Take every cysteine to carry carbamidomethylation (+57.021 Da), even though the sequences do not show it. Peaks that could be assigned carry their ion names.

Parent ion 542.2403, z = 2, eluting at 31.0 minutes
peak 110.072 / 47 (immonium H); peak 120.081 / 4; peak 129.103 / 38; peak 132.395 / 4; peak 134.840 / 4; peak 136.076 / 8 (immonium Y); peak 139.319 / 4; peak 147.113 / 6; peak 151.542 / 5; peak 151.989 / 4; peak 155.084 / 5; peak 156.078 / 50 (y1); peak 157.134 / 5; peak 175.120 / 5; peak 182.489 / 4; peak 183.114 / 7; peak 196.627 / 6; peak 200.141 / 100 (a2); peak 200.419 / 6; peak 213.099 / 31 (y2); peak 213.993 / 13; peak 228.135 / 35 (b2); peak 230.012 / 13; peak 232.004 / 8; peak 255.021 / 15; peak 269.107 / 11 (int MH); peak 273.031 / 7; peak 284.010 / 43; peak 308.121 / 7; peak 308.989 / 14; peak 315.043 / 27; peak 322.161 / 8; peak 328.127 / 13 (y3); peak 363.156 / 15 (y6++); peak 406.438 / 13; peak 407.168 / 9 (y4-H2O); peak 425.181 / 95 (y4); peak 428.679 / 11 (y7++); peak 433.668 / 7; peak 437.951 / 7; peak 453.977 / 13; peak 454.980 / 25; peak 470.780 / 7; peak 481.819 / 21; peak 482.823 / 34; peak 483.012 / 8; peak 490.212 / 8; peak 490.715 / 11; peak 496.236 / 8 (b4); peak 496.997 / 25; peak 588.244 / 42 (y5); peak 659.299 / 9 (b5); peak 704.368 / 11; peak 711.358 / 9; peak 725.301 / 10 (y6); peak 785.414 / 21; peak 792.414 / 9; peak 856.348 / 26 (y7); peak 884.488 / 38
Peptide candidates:
1. NIMHYPN(deam)GH - very high
Modifications: deamidation on N7; Error: +5.2 ppm; Bond coverage: 7 of 8; From protein: Nuclear receptor subfamily 1 group D member 2 (NR1D2, Q14995); Protein positions: 326-334; Organism: Homo sapiens; Order not shown by the fragments: N1-I2

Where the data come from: The sample comes from Homo sapiens. The spectra were recorded with HCD fragmentation.